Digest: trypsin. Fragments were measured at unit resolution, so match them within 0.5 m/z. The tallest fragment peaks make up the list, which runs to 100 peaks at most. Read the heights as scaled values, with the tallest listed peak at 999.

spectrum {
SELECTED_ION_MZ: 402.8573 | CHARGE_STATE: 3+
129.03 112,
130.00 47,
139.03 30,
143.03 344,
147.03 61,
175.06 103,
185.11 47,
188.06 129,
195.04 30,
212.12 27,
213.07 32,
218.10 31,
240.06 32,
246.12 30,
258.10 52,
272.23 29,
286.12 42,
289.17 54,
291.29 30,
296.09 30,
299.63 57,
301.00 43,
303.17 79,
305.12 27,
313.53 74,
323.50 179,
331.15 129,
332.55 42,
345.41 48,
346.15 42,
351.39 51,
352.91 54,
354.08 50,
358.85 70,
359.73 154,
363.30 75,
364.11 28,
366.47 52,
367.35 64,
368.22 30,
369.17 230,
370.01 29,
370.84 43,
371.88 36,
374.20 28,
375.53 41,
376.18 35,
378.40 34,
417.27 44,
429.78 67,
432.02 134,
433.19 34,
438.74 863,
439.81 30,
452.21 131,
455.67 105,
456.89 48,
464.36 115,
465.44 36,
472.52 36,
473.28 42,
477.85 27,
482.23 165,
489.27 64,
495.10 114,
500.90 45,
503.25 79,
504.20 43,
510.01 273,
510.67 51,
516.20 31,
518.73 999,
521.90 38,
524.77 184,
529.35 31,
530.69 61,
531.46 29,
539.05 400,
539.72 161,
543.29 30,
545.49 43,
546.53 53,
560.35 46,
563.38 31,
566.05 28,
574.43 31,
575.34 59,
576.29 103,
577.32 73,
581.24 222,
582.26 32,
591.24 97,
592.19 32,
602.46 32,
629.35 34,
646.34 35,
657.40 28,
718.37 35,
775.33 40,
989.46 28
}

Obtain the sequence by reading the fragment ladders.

The precursor has m/z 402.8573 and charge 3+, which gives a neutral mass of 1205.550 Da.

y fragments, read from the C-terminus, starting with one water and one proton (19.018):
y1 147.03: +128.01 = K/Q
y2 218.10: +71.07 = A
y3 289.17: +71.07 = A
y4 452.21: +163.04 = Y
y5 581.24: +129.03 = E
y6 718.37: +137.13 = H
y7 775.33: +56.96 = G
Delta (MH+ - last y): 431.23 = a gap (residues unknown)

b series, N-terminal residue first, counted from a proton (1.007):
b(n) 331.15: +330.14 = a gap (residues unknown)
b(n) 432.02: +100.87 = T
b(n) 489.27: +57.25 = G
b(n) 989.46: +500.19 = a gap (residues unknown)
Between the last b ion and the whole peptide (MH+ - H2O): 199.09 = a gap that may be A + K/Q (this step gives no order)

The steps fix (330.14 Da)TGHEYAA(K/Q), where a mass stands for residues that they leave open.

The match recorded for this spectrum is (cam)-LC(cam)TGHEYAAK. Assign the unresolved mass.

330.14 = (cam)-LC(cam) (calculated 330.136)
Total: 1205.550 Da calculated, 1205.550 Da from the precursor.

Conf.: 0.90
What each peak is:
y9++: 518.73
y8++: 438.74
a1: 143.03
b6-H2O++: 369.17
y5: 581.24
y6++: 359.73
b3: 432.02
y4: 452.21
b2: 331.15
b8++: 495.10
y1-H2O: 129.03
b4: 489.27
y1: 147.03
y3: 289.17
y7: 775.33
y6: 718.37
b3 13C: 433.19
y5 13C: 582.26
y2: 218.10
b8: 989.46